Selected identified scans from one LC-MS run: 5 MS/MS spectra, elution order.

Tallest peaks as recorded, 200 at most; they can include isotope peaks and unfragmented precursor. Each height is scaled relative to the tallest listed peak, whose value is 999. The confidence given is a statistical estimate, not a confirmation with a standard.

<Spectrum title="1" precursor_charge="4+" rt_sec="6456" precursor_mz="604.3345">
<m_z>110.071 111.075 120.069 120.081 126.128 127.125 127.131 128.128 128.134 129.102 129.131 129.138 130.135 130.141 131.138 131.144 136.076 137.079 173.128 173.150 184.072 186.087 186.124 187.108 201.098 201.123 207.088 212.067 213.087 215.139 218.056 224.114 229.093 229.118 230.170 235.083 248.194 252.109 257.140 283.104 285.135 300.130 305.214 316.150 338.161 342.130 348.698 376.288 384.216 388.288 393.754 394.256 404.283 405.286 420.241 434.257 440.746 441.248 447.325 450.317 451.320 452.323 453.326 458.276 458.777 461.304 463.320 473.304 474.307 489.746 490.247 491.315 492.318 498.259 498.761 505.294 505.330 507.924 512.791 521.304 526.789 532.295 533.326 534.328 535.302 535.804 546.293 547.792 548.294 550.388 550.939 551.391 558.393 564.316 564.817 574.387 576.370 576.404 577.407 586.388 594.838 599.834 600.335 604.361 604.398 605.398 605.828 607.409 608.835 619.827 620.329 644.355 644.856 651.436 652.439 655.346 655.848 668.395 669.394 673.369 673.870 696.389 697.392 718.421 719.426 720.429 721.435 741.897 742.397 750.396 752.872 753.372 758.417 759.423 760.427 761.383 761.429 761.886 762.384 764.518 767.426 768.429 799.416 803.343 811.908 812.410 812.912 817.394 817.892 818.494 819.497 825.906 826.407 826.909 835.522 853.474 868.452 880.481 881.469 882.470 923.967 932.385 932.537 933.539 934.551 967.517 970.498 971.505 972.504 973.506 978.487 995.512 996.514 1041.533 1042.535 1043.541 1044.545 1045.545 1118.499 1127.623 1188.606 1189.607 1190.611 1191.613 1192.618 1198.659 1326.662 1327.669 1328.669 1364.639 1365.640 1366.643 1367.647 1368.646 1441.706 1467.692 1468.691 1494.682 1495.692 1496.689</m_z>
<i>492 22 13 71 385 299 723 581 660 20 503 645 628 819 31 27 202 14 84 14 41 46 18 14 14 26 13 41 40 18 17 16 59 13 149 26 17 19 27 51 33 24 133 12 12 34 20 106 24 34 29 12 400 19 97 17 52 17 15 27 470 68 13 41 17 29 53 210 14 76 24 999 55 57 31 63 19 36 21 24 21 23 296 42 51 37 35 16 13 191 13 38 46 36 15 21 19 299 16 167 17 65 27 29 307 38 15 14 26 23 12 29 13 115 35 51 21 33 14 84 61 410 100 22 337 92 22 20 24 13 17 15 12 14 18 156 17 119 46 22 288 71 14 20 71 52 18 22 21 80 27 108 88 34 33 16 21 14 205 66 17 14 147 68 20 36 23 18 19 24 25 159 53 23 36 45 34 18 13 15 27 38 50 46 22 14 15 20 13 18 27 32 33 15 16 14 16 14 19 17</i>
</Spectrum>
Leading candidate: [TMTpro]-VSLDVNHFAPDELTVK[TMTpro] plus a sodium ion in place of a proton (+21.982 Da), site not determined (confidence 0.90)
Matched peaks: y1 = 451.320, y2 = 550.388, y3 = 651.436, y4 = 764.518, y5++ = 458.276, y7 = 1127.623, y7++ = 564.316, y8 = 1198.659, y8++ = 599.834, y9++ = 673.369, y10++ = 741.897, b1 = 404.283, b2 = 491.315, b4 = 719.426, b5 = 818.494, b6 = 932.537, b7++ = 535.302, b8++ = 608.835, b9++ = 644.355, b11++ = 750.396, b12++ = 825.906, b2-H2O = 473.304, b3-H2O = 586.388, b7-NH3++ = 526.789, b12-NH3++ = 817.394, b14-H2O++ = 923.967, b15-H2O++ = 973.506, a1 = 376.288, a2 = 463.320, a3 = 576.404, internal SL-CO = 173.128, internal SL = 201.123, internal PD = 213.087, internal LT = 215.139, internal NH-CO = 224.114, internal LD = 229.118, internal NH = 252.109, internal HF-CO = 257.140, internal HF = 285.135, internal SLD = 316.150, Imm-H = 110.071, Imm-F = 120.081, cleaved tag = 305.214, reporter = 126.128, reporter = 127.125, reporter = 127.131, reporter = 128.128, reporter = 128.134, reporter = 129.131, reporter = 129.138, reporter = 130.135, reporter = 130.141, reporter = 131.138, reporter = 131.144, Imm-H isotope = 111.075, b1 isotope = 405.286, y1 isotope = 452.323, y1 2nd isotope = 453.326, y5++ isotope = 458.777, b2-H2O isotope = 474.307, b2 isotope = 492.318, b7++ isotope = 535.804, y2 isotope = 551.391, y7++ isotope = 564.817, a3 isotope = 577.407, y8++ isotope = 600.335, b9++ isotope = 644.856, y3 isotope = 652.439, y9++ isotope = 673.870, b4 isotope = 720.429, b4 2nd isotope = 721.435, y10++ isotope = 742.397, b12-NH3++ isotope = 817.892, b5 isotope = 819.497, b12++ isotope = 826.407, b12++ 2nd isotope = 826.909, b6 isotope = 933.539, b6 2nd isotope = 934.551

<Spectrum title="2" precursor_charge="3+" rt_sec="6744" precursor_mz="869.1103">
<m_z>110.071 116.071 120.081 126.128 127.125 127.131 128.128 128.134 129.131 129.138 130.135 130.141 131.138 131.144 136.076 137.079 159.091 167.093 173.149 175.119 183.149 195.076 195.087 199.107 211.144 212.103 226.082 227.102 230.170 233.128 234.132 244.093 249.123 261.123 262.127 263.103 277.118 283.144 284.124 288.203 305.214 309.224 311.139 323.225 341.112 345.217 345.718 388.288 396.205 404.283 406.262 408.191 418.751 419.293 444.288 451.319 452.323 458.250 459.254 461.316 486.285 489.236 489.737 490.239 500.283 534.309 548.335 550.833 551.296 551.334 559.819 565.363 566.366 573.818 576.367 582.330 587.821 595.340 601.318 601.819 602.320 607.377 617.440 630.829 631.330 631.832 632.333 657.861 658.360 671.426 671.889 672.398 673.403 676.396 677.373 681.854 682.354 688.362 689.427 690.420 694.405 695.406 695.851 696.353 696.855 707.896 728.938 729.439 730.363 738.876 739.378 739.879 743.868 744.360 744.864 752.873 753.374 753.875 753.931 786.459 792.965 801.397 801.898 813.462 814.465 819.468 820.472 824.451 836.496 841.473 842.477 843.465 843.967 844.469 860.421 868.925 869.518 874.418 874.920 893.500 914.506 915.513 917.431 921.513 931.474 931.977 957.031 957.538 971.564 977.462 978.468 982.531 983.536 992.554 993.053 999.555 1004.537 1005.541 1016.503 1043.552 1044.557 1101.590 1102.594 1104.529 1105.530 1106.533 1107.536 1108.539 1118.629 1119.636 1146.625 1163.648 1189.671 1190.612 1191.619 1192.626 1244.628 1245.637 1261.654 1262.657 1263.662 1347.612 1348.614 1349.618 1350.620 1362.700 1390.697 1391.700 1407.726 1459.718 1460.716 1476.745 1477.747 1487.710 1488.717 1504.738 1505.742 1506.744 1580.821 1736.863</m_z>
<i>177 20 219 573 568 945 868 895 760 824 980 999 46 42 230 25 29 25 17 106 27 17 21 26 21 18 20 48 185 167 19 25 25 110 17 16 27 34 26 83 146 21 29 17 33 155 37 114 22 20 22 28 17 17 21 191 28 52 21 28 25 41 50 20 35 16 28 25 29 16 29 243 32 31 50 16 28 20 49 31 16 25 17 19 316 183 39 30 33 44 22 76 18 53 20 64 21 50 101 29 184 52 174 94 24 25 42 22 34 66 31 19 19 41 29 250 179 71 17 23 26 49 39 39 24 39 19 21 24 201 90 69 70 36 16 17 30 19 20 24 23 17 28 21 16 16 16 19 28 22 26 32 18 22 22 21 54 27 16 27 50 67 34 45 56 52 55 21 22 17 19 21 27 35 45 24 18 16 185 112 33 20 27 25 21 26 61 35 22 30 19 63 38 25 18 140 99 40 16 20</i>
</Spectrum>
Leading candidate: [TMTpro]-RIDFYFDENPYFENK[TMTpro] (confidence 0.99)
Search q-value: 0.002; Stretches of unproven order: I2-D3
Matched peaks: y1 = 451.319, y2 = 565.363, y3 = 694.405, y4 = 841.473, y5 = 1004.537, y6 = 1101.590, y6++ = 551.296, b1 = 461.316, b3 = 689.427, b3++ = 345.217, b4 = 836.496, b4++ = 418.751, b5 = 999.555, b5++ = 500.283, b6 = 1146.625, b6++ = 573.818, b7 = 1261.654, b7++ = 631.330, b8 = 1390.697, b8++ = 695.851, b9 = 1504.738, b9++ = 752.873, b10++ = 801.397, y2-NH3 = 548.335, y3-H2O = 676.396, y3-NH3 = 677.373, y4-NH3 = 824.451, b3-NH3 = 672.398, b4-NH3 = 819.468, b5-NH3 = 982.531, b7-NH3 = 1244.628, b9-NH3 = 1487.710, b9-H2O++ = 743.868, b9-NH3++ = 744.360, b11-NH3++ = 874.418, a5 = 971.564, a6 = 1118.629, a8 = 1362.700, a9 = 1476.745, internal NP = 212.103, internal EN-H2O = 226.082, internal PY-CO = 233.128, internal EN = 244.093, internal FE-CO = 249.123, internal PY = 261.123, internal DF = 263.103, internal FE = 277.118, internal FY-CO = 283.144, internal FY = 311.139, internal PYF = 408.191, Imm-F = 120.081, Imm-Y = 136.076, cleaved tag = 305.214, reporter = 126.128, reporter = 127.125, reporter = 127.131, reporter = 128.128, reporter = 128.134, reporter = 129.131, reporter = 129.138, reporter = 130.135, reporter = 130.141, reporter = 131.138, reporter = 131.144, Imm-Y isotope = 137.079, internal PY-CO isotope = 234.132, internal PY isotope = 262.127, b3++ isotope = 345.718, y1 isotope = 452.323, y2 isotope = 566.366, b7++ isotope = 631.832, b7++ 2nd isotope = 632.333, b3-NH3 isotope = 673.403, y3 isotope = 695.406, b8++ isotope = 696.353, b8++ 2nd isotope = 696.855, b9-NH3++ isotope = 744.864, b9++ isotope = 753.374, b9++ 2nd isotope = 753.875, b10++ isotope = 801.898, b4-NH3 isotope = 820.472, y4 isotope = 842.477, b11-NH3++ isotope = 874.920, b5-NH3 isotope = 983.536, y5 isotope = 1005.541, y6 isotope = 1102.594, a6 isotope = 1119.636, b7-NH3 isotope = 1245.637, b7 isotope = 1262.657, b7 2nd isotope = 1263.662, b8 isotope = 1391.700, a9 isotope = 1477.747, b9-NH3 isotope = 1488.717, b9 isotope = 1505.742, b9 2nd isotope = 1506.744

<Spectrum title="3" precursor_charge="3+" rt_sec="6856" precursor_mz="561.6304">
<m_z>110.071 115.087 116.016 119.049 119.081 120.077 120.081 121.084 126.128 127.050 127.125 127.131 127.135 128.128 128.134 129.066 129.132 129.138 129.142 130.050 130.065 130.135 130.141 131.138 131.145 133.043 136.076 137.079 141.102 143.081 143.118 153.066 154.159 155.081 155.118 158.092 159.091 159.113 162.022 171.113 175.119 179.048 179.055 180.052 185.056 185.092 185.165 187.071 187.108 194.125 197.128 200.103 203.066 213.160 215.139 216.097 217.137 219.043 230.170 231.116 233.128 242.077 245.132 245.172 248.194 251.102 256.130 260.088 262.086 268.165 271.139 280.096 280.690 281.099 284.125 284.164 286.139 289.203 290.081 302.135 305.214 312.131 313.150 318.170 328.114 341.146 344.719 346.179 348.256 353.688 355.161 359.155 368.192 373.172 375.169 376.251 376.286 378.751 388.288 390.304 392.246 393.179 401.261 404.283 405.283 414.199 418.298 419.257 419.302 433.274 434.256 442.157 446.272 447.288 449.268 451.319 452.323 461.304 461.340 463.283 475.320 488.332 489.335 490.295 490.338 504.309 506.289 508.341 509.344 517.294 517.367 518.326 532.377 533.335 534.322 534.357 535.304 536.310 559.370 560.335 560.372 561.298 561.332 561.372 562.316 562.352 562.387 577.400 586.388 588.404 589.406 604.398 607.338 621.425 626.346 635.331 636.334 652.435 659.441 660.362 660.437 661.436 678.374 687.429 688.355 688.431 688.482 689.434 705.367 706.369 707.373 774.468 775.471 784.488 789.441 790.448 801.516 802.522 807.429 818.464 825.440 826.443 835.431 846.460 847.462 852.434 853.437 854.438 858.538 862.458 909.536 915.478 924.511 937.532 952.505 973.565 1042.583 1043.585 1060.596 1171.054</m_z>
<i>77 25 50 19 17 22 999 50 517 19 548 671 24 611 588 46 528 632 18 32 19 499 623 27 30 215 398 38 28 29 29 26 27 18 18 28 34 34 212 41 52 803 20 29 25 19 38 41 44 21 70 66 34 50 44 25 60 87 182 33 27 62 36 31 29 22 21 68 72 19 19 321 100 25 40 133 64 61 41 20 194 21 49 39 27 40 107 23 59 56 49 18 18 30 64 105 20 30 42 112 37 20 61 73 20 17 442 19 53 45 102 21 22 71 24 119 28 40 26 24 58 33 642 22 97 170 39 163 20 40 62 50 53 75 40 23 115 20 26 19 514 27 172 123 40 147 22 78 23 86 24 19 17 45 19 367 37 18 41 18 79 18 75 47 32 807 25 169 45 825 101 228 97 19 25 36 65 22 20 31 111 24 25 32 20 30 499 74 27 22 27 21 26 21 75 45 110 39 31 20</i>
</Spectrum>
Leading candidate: [TMTpro]-IAAQIGDSVMLTC[Carbamidomethyl] (confidence 0.99)
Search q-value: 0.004; Stretches of unproven order: A3-Q4, V9-M10
Matched peaks: y1 = 179.048, y2 = 280.096, y3 = 393.179, b1 = 418.298, b2 = 489.335, b4 = 688.431, b5 = 801.516, b6 = 858.538, b7 = 973.565, b8 = 1060.596, y2-H2O = 262.086, y3-H2O = 375.169, b5-NH3 = 784.488, b8-H2O = 1042.583, a1 = 390.304, a2 = 461.340, a3 = 532.377, a4 = 660.437, internal GDS-H2O = 242.077, internal GDS = 260.088, internal AAQ = 271.139, internal DSV-H2O = 284.125, internal IGD = 286.139, internal DSV = 302.135, internal MLT = 346.179, internal GDSV = 359.155, internal IGDS = 373.172, internal QIGD = 414.199, Imm-C(cam) = 133.043, cleaved tag = 305.214, reporter = 126.128, reporter = 127.125, reporter = 127.131, reporter = 127.135, reporter = 128.128, reporter = 128.134, reporter = 129.132, reporter = 129.138, reporter = 129.142, reporter = 130.135, reporter = 130.141, reporter = 131.138, reporter = 131.145, y1 isotope = 180.052, y2 isotope = 281.099, b1 isotope = 419.302, b2 isotope = 490.338, a4 isotope = 661.436, b4 isotope = 689.434, b5 isotope = 802.522, b8-H2O isotope = 1043.585

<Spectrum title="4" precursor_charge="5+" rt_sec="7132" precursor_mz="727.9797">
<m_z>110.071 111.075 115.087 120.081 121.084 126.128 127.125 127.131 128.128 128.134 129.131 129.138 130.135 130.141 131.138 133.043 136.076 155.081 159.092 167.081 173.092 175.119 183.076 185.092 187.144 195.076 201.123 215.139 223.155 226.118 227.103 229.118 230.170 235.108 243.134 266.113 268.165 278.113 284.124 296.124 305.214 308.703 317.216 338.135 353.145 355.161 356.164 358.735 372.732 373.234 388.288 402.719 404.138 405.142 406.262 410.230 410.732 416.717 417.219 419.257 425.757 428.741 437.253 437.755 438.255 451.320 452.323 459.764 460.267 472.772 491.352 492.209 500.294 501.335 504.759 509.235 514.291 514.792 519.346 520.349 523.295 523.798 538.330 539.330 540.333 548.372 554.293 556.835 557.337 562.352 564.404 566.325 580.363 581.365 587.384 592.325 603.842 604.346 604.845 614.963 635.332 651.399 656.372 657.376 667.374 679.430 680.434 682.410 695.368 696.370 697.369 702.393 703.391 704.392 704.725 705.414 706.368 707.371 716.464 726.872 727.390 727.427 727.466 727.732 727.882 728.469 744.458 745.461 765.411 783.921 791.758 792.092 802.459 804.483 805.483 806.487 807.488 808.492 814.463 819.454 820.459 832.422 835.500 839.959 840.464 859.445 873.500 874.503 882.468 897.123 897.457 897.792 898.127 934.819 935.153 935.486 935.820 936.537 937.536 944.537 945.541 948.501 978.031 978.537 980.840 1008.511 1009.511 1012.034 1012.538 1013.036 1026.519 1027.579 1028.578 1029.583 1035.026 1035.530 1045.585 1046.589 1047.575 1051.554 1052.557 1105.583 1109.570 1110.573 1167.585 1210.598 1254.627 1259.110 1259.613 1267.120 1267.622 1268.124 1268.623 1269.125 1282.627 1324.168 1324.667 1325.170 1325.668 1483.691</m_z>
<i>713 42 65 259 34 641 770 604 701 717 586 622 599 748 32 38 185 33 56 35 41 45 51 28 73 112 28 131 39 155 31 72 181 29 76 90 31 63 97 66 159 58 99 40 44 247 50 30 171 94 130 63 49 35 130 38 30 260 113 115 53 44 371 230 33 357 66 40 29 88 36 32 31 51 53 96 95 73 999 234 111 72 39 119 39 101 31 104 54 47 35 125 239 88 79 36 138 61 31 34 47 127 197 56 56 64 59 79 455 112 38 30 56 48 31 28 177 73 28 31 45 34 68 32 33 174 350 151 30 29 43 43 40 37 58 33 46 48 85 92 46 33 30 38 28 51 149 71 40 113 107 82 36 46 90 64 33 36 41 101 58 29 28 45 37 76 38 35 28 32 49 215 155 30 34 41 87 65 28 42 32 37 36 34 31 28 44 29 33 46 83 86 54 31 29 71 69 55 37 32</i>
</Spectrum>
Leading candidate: [TMTpro]-NFEHLNSDFDRYLLLMDLQDRNEK[TMTpro] via the M+2 peak (confidence 0.98)
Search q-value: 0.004; Stretches of unproven order: N6-D8, F9-R11, L15-D17, L18-D20, R21-N22
Matched peaks: y1 = 451.320, y2 = 580.363, y4++ = 425.757, y7++ = 603.842, y11++ = 839.959, y13++ = 978.031, y16+++ = 791.758, y19+++ = 897.123, y20+++ = 934.819, b1 = 419.257, b2 = 566.325, b3 = 695.368, b4 = 832.422, b4++ = 416.717, b12+++ = 614.963, b14++ = 1035.026, y2-H2O = 562.352, y5-NH3 = 948.501, y14-NH3++ = 1047.575, b14-NH3++ = 1026.519, a2 = 538.330, a3 = 667.374, Imm-H = 110.071, Imm-F = 120.081, Imm-Y = 136.076, cleaved tag = 305.214, reporter = 126.128, reporter = 127.125, reporter = 127.131, reporter = 128.128, reporter = 128.134, reporter = 129.131, reporter = 129.138, reporter = 130.135, reporter = 130.141, reporter = 131.138, Imm-H isotope = 111.075, Imm-F isotope = 121.084, b4++ isotope = 417.219, y1 isotope = 452.323, a2 isotope = 539.330, a2 2nd isotope = 540.333, y2 isotope = 581.365, y7++ isotope = 604.346, y7++ 2nd isotope = 604.845, b3 isotope = 696.370, b3 2nd isotope = 697.369, y16+++ isotope = 792.092, y11++ isotope = 840.464, y19+++ isotope = 897.457, y19+++ 2nd isotope = 897.792, y19+++ 3rd isotope = 898.127, y20+++ isotope = 935.153, y20+++ 2nd isotope = 935.486, y20+++ 3rd isotope = 935.820, y13++ isotope = 978.537, b14++ isotope = 1035.530

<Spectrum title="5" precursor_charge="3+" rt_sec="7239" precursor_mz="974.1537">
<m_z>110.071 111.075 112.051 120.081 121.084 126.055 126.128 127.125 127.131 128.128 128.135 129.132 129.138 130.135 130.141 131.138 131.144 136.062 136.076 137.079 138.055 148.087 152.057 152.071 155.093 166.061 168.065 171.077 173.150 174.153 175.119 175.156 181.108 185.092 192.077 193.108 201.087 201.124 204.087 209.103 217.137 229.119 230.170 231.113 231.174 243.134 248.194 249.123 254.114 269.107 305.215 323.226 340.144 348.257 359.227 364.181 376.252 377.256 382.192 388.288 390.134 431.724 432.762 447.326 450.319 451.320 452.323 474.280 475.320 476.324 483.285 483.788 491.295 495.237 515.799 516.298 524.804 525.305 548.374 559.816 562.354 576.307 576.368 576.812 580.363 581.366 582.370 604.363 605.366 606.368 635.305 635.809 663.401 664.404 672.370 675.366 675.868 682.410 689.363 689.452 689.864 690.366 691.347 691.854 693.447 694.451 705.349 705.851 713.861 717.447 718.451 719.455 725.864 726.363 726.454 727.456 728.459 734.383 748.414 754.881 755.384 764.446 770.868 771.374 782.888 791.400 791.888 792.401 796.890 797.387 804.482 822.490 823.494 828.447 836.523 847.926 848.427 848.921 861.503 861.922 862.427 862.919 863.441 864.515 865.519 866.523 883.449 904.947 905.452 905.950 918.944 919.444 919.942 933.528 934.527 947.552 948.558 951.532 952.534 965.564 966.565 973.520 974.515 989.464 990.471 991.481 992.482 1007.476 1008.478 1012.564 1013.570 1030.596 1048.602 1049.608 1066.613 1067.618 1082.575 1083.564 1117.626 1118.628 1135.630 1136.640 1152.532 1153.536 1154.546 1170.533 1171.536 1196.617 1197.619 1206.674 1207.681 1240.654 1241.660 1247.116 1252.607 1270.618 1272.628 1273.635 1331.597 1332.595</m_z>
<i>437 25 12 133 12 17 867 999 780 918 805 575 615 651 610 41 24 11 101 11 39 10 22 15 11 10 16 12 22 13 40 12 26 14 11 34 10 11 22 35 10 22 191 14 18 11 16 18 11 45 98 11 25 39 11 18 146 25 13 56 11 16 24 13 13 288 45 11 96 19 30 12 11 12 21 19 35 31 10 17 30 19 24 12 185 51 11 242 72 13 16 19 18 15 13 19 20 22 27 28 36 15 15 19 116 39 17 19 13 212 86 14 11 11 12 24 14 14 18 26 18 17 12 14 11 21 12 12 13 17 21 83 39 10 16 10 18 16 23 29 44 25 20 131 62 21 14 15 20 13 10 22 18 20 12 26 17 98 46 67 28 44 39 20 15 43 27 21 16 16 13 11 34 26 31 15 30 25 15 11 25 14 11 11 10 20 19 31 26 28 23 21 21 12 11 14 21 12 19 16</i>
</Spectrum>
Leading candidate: [TMTpro]-AVEIFTTCAHMICNMEELEK[TMTpro] (confidence 0.99)
Stretches of unproven order: C8-A9, I12-C13
Matched peaks: y1 = 451.320, y2 = 580.363, y3 = 693.447, y4 = 822.490, y5 = 951.532, y6 = 1082.575, y7 = 1196.617, b1 = 376.252, b2 = 475.320, b3 = 604.363, b4 = 717.447, b5 = 864.515, b6 = 965.564, b7 = 1066.613, b9 = 1240.654, b10++ = 689.363, b11++ = 754.881, y2-H2O = 562.354, y4-H2O = 804.482, y5-H2O = 933.528, b6-H2O = 947.552, b7-H2O = 1048.602, a1 = 348.257, a2 = 447.326, a3 = 576.368, a4 = 689.452, a5 = 836.523, internal AH-CO = 181.108, internal VE-CO = 201.124, internal AH = 209.103, internal VE = 229.119, internal FT-H2O = 231.113, internal EI = 243.134, internal FT = 249.123, internal HM = 269.107, internal AHM = 340.144, internal HMI = 382.192, internal MEE = 390.134, Imm-H = 110.071, Imm-F = 120.081, cleaved tag = 305.215, reporter = 126.128, reporter = 127.125, reporter = 127.131, reporter = 128.128, reporter = 128.135, reporter = 129.132, reporter = 129.138, reporter = 130.135, reporter = 130.141, reporter = 131.138, reporter = 131.144, Imm-H isotope = 111.075, Imm-F isotope = 121.084, b1 isotope = 377.256, y1 isotope = 452.323, b2 isotope = 476.324, y2 isotope = 581.366, y2 2nd isotope = 582.370, b3 isotope = 605.366, b3 2nd isotope = 606.368, b10++ isotope = 689.864, b10++ 2nd isotope = 690.366, y3 isotope = 694.451, b4 isotope = 718.451, b4 2nd isotope = 719.455, b11++ isotope = 755.384, y4 isotope = 823.494, b5 isotope = 865.519, b5 2nd isotope = 866.523, y5-H2O isotope = 934.527, b6-H2O isotope = 948.558, y5 isotope = 952.534, b6 isotope = 966.565, b7-H2O isotope = 1049.608, b7 isotope = 1067.618, y7 isotope = 1197.619, b9 isotope = 1241.660

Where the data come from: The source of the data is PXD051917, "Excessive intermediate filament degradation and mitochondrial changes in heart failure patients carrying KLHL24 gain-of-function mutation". The sample material stems from Homo sapiens. Peptides were generated by digestion with trypsin. For these measurements the instrument was Orbitrap Exploris 480 and fragmentation was done by HCD.